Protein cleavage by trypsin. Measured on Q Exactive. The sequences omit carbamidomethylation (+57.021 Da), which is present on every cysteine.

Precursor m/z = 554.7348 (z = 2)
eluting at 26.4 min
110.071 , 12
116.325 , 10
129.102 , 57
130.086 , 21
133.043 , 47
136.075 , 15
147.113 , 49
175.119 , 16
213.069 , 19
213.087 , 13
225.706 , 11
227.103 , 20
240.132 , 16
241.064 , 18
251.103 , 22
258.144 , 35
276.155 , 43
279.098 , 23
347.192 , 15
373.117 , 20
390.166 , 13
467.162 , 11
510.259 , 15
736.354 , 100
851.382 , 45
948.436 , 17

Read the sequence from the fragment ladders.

Precursor m/z 554.7348, charge 2+, neutral mass 1107.455 Da.

y series from the C-terminal end, starting value H2O + H+ (19.018):
y1 147.113: +128.095 = K
y2 276.155: +129.042 = E
y3 347.192: +71.037 = A
y4 510.259: +163.067 = Y
y6 736.354: +226.095 = possibly E + P
y7 851.382: +115.028 = D
y8 948.436: +97.054 = P
Going from the last y ion to the whole peptide (MH+): 160.03 = C(+57.02)

These steps get as far as CPD[gap 226.095]YAEK, leaving the gaps open.

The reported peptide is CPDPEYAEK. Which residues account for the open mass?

PE accounts for the 226.095 gap (calc. 226.095).
Calculated mass 1107.454 Da; observed 1107.455 Da.

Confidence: 99%
Marked peaks: y1-H2O = 129.10 | y1-NH3 = 130.09 | a1 = 133.04 | Y immonium = 136.08 | y1 = 147.11 | internal PD = 213.09 | internal PE = 227.10 | y2-H2O = 258.14 | y2 = 276.16 | y3 = 347.19 | b3 = 373.12 | internal PEY = 390.17 | y4 = 510.26 | y6 = 736.35 | y7 = 851.38 | y8 = 948.44